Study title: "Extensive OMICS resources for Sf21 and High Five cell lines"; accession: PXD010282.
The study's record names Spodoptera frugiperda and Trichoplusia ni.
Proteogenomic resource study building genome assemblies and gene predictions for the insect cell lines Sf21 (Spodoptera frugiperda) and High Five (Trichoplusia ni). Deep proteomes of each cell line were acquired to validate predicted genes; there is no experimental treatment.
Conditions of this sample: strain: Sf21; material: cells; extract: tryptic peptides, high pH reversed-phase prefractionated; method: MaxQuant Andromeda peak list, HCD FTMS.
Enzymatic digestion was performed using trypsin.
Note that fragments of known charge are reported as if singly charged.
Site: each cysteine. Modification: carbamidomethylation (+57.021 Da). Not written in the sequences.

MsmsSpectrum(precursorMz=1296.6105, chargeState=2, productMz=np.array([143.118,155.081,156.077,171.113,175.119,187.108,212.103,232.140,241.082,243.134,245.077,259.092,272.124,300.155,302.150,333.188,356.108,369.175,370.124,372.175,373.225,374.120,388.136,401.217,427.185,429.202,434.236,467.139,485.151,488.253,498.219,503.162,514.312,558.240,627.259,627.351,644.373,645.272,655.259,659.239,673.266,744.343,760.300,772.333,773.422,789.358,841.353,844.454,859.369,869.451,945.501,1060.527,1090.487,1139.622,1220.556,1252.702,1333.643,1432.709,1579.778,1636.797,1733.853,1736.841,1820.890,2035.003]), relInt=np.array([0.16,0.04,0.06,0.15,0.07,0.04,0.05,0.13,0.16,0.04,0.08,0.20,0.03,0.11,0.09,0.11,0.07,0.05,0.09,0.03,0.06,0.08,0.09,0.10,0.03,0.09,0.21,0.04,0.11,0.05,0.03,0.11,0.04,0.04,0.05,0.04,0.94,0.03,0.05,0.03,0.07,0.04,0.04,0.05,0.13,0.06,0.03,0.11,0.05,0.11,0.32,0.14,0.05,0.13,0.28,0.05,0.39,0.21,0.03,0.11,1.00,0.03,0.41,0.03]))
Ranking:
1. GIEEEDVSPGFVLCDTAEPITTGR 0.99
Modifications: only the fixed ones
Molecular formula: C110H174N28O42S
Theoretical neutral mass: 2591.2061 Da
Precursor mass error: +0.1 ppm
Matched intensity: 86%
Measured neutral mass: 2591.206 Da
Order not shown by the fragments: G1-I2, P19-I20
Marked peaks: 143.118 a2, 155.081 internal PG, 171.113 b2, 175.119 y1, 187.108 internal VS, 232.140 y2, 241.082 internal EE-18, 243.134 internal IE, 245.077 internal ED, 259.092 internal EE, 300.155 b3, 302.150 internal PGF, 333.188 y3, 356.108 internal EED-18, 370.124 internal EEE-18, 372.175 internal IEE, 374.120 internal EED, 388.136 internal EEE, 401.217 internal PGFV, 429.202 b4, 434.236 y4, 503.162 internal EEED, 558.240 b5, 627.351 y6-17, 644.373 y6, 645.272 a6, 655.259 b6-18, 673.266 b6, 744.343 a7, 772.333 b7, 773.422 y7, 841.353 b8-18, 844.454 y8, 859.369 b8, 945.501 y9, 1060.527 y10, 1220.556 y11, 1333.643 y12, 1432.709 y13, 1579.778 y14, 1636.797 y15, 1733.853 y16, 1820.890 y17